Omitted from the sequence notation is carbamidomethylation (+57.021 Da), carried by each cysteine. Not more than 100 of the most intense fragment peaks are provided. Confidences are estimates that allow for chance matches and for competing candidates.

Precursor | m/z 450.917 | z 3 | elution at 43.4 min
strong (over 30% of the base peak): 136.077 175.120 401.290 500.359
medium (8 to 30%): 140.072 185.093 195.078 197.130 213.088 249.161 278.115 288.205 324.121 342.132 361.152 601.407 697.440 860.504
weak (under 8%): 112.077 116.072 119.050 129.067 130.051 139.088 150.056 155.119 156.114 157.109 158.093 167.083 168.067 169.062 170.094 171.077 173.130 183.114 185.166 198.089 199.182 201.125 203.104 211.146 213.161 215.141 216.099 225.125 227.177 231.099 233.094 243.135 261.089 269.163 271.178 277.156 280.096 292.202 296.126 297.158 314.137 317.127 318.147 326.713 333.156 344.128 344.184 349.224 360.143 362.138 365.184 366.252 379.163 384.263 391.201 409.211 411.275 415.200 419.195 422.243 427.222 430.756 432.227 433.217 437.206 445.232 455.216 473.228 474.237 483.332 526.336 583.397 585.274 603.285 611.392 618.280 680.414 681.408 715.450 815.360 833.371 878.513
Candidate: ETEIYNTVLLR (99%)
Modified residues: none
Calculated mass: 1349.7191 Da
Share of listed intensity explained: 71%
Cleavages seen: 9 of 10
Protein match: Activin receptor type-1-like (ACVRL1, P37023)
Residues: 242-252
Protein's organism: Homo sapiens
Residues whose order the peaks leave open: E1-T2
Peak identities: y1 175.120, y2 288.205, y3 401.290, y4 500.359, y5 601.407, y6 715.450, y7 878.513, b2 231.099, b3 360.143, b4 473.228, y1-H2O 157.109, y1-NH3 158.093, y2-NH3 271.178, y3-NH3 384.263, y4-NH3 483.332, y5-H2O 583.397, y5-H2O 2+ 292.202, y6-H2O 697.440, y6-H2O 2+ 349.224, y7-H2O 860.504, y7-H2O 2+ 430.756, b2-H2O 213.088, b3-H2O 342.132, b4-H2O 455.216, b5-H2O 618.280, b7-H2O 833.371, a2 203.104, a4 445.232, internal TV-CO 173.130, internal TV-H2O 183.114, internal VL-CO 185.166, internal NT-H2O 198.089, internal LL-CO 199.182, internal TV 201.125, internal VL 213.161, internal EI-CO 215.141, internal NT 216.099, internal EI-H2O 225.125, internal LL 227.177, internal EI 243.135, internal IY-CO 249.161, internal IY 277.156, internal YN 278.115, internal TEI 344.184, internal YNT-H2O 361.152, internal YNT 379.163, internal IYN 391.201, imm. Y 136.077

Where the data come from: The sample is from Homo sapiens. The peptides result from digestion with trypsin. Ions fragmented via HCD.